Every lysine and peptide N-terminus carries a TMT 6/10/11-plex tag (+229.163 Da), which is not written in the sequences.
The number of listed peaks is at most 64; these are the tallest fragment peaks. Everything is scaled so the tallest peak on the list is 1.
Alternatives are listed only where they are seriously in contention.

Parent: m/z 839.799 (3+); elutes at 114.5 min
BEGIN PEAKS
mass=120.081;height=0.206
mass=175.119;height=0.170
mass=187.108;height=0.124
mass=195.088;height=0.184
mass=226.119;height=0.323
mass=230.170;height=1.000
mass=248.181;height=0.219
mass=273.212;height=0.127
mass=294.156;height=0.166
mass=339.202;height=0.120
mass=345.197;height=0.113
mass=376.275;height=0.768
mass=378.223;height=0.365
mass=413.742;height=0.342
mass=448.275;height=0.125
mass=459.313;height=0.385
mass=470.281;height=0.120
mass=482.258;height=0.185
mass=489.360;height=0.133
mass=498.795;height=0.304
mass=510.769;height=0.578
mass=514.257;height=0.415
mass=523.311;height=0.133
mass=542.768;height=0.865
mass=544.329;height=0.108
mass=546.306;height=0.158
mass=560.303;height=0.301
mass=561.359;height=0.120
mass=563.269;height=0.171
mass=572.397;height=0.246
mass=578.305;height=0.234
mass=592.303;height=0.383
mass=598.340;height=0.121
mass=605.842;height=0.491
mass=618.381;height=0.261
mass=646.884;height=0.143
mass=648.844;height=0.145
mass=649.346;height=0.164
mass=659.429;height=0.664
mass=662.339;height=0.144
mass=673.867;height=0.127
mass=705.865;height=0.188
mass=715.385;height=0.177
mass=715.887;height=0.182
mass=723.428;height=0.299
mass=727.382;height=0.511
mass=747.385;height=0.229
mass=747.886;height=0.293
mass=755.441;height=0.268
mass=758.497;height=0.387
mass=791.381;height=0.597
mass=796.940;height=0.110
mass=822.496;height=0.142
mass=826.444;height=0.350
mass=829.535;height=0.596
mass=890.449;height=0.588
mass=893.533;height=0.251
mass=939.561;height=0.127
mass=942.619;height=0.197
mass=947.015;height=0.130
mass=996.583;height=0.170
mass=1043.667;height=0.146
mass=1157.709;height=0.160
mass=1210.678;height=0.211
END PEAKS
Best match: DAM[+15.9949]VEVHGVLNTIAVSLM[+15.9949]K
Probability: 99%
Modifications: oxidation on M3 and oxidation on M18
Elemental formula: C104[13C]8H191N25[15N]2O33S2
Stretches of unproven order: A2-M3, T12-I13, S16-L17
Explained peaks:
ion	m/z
whole tag	230.170
b8++	542.768
y1	376.275
y4-CH4SO	659.429
b5	791.381
y6-CH4SO	829.535
b6	890.449
b5-CH4SO	727.382
b7++	514.257
y5-CH4SO	758.497
y2-CH4SO	459.313
b9++	592.303
y4	723.428
b12-H2O++ isotope	747.886
y3-H2O	618.381
y6	893.533
y3-CH4SO	572.397
b12-H2O++	747.385
y7-CH4SO	942.619
b11++	705.865
b3	563.269
VHG internal	294.156
b10++ isotope	649.346
y9-CH4SO	1157.709
y8-CH4SO	1043.667
b10++	648.844
b4	662.339
y5	822.496
y2	523.311
b4-CH4SO	598.340
b1	345.197

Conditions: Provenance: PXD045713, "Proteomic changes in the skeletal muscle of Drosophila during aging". The origin of the sample is Drosophila melanogaster. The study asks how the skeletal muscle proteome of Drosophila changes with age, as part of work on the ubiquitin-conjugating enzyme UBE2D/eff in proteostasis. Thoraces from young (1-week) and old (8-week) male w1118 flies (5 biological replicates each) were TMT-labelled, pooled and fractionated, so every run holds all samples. Recorded for this sample: run type: fraction series; strain: w1118; material: thorax (skeletal muscle), male; mixed conditions: age 1 week and 8 weeks; fraction: 13. The peptides result from digestion with trypsin. The instrument in this experiment was Orbitrap Fusion; ions were fragmented by HCD.